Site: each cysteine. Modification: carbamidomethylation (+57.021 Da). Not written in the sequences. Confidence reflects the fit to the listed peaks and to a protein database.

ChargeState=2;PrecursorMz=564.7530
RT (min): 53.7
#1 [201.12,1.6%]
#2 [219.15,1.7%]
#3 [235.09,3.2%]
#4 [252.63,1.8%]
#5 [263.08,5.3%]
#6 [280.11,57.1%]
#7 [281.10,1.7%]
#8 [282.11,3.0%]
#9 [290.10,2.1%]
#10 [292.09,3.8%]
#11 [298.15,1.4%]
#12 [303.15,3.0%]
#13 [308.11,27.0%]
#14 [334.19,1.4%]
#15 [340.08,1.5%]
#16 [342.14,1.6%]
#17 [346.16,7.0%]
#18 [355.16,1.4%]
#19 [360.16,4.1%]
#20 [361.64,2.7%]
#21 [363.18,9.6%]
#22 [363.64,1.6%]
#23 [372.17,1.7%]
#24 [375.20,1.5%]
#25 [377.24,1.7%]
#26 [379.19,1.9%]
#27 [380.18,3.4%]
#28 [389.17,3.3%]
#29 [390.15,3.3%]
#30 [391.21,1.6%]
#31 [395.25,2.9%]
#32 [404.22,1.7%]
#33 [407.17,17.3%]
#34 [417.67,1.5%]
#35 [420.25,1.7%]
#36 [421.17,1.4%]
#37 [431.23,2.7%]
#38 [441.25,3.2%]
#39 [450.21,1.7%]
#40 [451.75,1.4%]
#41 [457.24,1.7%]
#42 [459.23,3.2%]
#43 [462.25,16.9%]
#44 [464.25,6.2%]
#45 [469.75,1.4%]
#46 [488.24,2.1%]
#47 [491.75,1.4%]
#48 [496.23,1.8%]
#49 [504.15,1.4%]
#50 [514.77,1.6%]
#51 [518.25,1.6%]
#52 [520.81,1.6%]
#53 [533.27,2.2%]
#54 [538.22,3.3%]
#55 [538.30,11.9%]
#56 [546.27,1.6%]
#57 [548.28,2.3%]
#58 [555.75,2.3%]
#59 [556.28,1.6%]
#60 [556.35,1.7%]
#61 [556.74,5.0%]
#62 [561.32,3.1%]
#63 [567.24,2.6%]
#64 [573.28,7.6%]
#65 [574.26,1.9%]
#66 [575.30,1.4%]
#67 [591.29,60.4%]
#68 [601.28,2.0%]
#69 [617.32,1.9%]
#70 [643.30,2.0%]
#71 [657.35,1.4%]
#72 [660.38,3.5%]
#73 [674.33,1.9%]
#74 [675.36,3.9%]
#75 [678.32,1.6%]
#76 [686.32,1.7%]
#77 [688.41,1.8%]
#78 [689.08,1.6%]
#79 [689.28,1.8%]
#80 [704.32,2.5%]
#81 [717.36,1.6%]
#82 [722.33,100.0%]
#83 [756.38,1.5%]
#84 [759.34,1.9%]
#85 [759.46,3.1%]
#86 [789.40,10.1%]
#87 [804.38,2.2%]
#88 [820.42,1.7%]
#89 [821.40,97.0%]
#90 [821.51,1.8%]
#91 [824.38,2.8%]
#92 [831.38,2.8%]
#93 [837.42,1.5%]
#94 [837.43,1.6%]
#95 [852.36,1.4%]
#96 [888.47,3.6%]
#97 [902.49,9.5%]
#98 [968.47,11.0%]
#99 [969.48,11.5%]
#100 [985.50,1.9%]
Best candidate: CFVMEVMGR - firm, 99%
Elemental formula: C47H77N13O13S3 | Calculated mass: 1127.4926 Da | Mass error: -1.0 ppm | Explained intensity: 70% | Bond coverage: 6 of 8 | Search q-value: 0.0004 | Observed mass: 1127.491 Da
Peak identities:
280.11	a2
290.10	b2-18
308.11	b2
346.16	y3-17
360.16	int. VME
363.18	y3
389.17	b3-18
407.17	b3
459.23	int. VMEV
462.25	y4
538.22	b4
555.75	precursor-18^2
573.28	y5-18
574.26	y5-17
591.29	y5
704.32	y6-18
722.33	y6
804.38	y7-17
821.40	y7
968.47	y8
969.48	y8+i

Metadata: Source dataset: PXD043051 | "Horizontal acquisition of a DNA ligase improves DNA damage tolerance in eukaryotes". Material from Adineta vaga was analysed. The sample was digested using trypsin. Run on timsTOF Pro.